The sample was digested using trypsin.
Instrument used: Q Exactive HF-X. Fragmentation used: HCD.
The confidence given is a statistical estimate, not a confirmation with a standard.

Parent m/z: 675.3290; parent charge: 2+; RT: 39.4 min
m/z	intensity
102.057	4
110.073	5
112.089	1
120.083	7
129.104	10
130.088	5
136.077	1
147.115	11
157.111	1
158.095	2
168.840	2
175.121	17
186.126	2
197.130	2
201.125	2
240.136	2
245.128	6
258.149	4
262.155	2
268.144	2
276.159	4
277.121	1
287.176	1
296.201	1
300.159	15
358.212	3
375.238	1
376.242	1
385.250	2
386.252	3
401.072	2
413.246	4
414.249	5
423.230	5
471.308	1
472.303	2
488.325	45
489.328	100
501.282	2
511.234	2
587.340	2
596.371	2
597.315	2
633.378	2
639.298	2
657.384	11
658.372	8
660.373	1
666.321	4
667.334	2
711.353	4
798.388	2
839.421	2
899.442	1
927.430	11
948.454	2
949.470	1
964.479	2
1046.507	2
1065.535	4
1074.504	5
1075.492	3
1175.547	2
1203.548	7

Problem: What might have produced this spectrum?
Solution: [Gln->pyro-Glu]-QRNESLSEFEK (high)

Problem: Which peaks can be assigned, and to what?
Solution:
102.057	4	imm(E)
110.073	5	?
112.089	1	imm(R-NH3)
120.083	7	imm(F)
129.104	10	y1-H2O
130.088	5	y1-NH3
136.077	1	?
147.115	11	y1
157.111	1	?
158.095	2	?
168.840	2	?
175.121	17	?
186.126	2	?
197.130	2	?
201.125	2	?
240.136	2	?
245.128	6	?
258.149	4	y2-H2O
262.155	2	?
268.144	2	b2
276.159	4	y2
277.121	1	?
287.176	1	?
296.201	1	?
300.159	15	?
358.212	3	?
375.238	1	?
376.242	1	?
385.250	2	?
386.252	3	?
401.072	2	?
413.246	4	?
414.249	5	?
423.230	5	y3
471.308	1	?
472.303	2	?
488.325	45	?
489.328	100	?
501.282	2	?
511.234	2	b4
587.340	2	?
596.371	2	?
597.315	2	?
633.378	2	?
639.298	2	?
657.384	11	?
658.372	8	?
660.373	1	?
666.321	4	p-H2O 2+
667.334	2	?
711.353	4	b6
798.388	2	b7
839.421	2	y7
899.442	1	?
927.430	11	b8
948.454	2	?
949.470	1	?
964.479	2	?
1046.507	2	a9
1065.535	4	?
1074.504	5	b9
1075.492	3	?
1175.547	2	a10
1203.548	7	b10

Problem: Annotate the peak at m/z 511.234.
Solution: m/z 511.234: b4, the first 4 residues (QRNE), charge 1+.

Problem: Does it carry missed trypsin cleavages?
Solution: 1 altogether: after R2.

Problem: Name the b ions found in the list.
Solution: b2, b4, b6, b7, b8, b9 and b10.

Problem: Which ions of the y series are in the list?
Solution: y1, y2, y3 and y7.